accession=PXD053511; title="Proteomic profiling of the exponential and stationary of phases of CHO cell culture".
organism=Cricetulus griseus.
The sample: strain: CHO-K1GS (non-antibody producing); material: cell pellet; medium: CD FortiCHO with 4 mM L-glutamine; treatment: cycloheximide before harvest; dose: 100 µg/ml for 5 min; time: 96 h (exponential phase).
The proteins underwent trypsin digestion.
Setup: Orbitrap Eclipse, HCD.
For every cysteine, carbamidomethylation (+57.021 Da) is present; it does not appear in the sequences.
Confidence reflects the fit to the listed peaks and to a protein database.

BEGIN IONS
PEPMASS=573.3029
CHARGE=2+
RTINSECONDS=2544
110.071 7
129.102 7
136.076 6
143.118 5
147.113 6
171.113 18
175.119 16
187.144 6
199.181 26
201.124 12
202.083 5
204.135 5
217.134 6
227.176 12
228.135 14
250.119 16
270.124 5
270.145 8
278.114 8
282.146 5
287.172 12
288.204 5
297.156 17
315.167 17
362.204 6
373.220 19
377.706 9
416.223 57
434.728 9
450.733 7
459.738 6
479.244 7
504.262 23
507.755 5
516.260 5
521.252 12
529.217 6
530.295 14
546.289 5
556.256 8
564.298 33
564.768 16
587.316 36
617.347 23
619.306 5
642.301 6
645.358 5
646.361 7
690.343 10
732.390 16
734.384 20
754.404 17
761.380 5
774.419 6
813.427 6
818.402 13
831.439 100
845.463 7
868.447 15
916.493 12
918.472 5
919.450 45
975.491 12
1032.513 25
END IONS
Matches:
#1 LGGSPFGPAGTGK	99%
Molecular formula: C51H80N14O16
Theoretical neutral mass: 1144.5877 Da
Precursor error: +3.1 ppm
Intensity explained: 50%
Bonds covered: 10 of 12
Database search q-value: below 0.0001
Measured neutral mass: 1144.591 Da
Peak labels:
147.113  y1+
204.135  y2+
362.204  y4+
530.295  y6+
587.316  y7+
734.384  y8+
831.439  y9+
416.223  y9++
918.472  y10+
459.738  y10++
975.491  y11+
1032.513  y12+
171.113  b2+
228.135  b3+
315.167  b4+
129.102  y1-H2O+
287.172  y3-H2O+
813.427  y9-H2O+
450.733  y10-H2O++
479.244  y11-H2O++
507.755  y12-H2O++
297.156  b4-H2O+
143.118  a2+
564.298  parent-H2O++
202.083  GGS internal
Probable co-eluting peptide: LITGAADSELR (2+, m/z 573.31): y1+ 175.119, b2+ 227.176, y2+ 288.204, y5+ 619.306, y6+ 690.343, y7+ 761.380, y8+ 818.402, y9+ 919.450